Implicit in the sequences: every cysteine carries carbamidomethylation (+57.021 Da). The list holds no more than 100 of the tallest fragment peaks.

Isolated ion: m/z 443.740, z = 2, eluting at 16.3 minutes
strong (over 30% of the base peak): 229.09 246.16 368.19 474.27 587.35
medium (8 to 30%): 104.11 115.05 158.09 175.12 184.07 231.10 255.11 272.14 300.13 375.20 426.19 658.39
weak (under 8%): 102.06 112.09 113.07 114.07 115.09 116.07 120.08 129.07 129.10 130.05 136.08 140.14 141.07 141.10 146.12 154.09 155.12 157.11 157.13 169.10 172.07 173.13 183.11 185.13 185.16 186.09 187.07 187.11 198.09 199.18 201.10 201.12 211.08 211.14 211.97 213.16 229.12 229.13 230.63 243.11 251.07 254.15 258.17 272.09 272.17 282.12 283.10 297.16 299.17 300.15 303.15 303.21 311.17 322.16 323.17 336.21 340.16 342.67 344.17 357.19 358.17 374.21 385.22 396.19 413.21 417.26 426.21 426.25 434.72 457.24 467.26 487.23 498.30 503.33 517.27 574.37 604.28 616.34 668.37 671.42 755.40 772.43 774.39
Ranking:
1. GGNAIVEAR (prob. 99%)
Modified residues: none
Chemical formula: C36H63N13O13
Monoisotopic mass: 885.4668 Da
Explained intensity: 64%
Bond coverage: 7 of 8
Protein: Vitellogenin-1 (VTG1, P87498)
Location: 252-260
Cleavage: one end was not made by the enzyme
Order taken from the database: none
Annotated peaks:
102.06 → immonium E
112.09 → immonium R-NH3
115.05 → b2
157.11 → y1-H2O
157.13 → int AI-CO
158.09 → y1-NH3
172.07 → int GN
175.12 → y1
185.13 → int AI
185.16 → int IV-CO
186.09 → int NA
201.10 → a3
201.12 → int VE-CO
211.08 → b3-H2O
213.16 → int IV
229.09 → b3
229.12 → int VE
229.13 → y2-NH3
243.11 → int GNA
246.16 → y2
272.14 → a4
282.12 → b4-H2O
283.10 → b4-NH3
299.17 → int NAI
300.13 → b4
300.15 → int VEA
357.19 → y3-H2O
358.17 → y3-NH3
375.20 → y3
385.22 → a5
396.19 → b5-NH3
413.21 → b5
457.24 → y4-NH3
474.27 → y4
587.35 → y5
658.39 → y6
755.40 → y7-NH3
772.43 → y7

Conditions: Sample conditions: material: paint reconstruction (mock-up). The proteins were cleaved with trypsin. For these spectra the fragmentation method was HCD.